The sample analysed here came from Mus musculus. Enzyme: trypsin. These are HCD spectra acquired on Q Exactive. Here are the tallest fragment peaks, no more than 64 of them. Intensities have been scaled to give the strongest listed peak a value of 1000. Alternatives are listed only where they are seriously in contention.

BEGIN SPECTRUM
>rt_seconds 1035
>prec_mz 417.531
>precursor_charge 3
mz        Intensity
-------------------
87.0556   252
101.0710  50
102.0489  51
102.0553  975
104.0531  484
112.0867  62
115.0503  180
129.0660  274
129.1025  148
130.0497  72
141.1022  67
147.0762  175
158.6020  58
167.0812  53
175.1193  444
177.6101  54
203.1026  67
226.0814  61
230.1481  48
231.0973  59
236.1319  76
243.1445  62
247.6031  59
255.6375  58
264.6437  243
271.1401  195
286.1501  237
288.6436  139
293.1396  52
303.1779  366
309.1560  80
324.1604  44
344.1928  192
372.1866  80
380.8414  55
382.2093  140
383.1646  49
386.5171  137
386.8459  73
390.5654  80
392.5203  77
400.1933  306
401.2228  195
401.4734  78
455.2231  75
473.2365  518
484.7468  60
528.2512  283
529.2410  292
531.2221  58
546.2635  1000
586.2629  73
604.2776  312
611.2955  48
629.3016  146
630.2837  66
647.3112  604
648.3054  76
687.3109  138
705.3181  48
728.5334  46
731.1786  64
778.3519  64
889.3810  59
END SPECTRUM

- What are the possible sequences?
  TK[GG]EMTENQR
Confidence in the match: very high

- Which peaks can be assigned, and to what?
  y1 (175.1193), y2 (303.1779), y4 (546.2635), y5 (647.3112), y5++ (324.1604), y6 (778.3519), b2 (344.1928), b3 (473.2365), b4 (604.2776), b5 (705.3181), y2-NH3 (286.1501), y3-NH3 (400.1933), y4-H2O (528.2512), y4-NH3 (529.2410), y5-H2O (629.3016), y5-NH3 (630.2837), y7-H2O (889.3810), b3-H2O (455.2231), b4-H2O (586.2629), b5-H2O (687.3109), internal TE-CO (203.1026), internal TE (231.0973), internal K[GG]E (372.1866), immonium N (87.0556), immonium Q (101.0710), immonium E (102.0553), immonium M (104.0531), immonium R-NH3 (112.0867)

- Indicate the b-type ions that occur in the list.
  b2, b3, b4 and b5.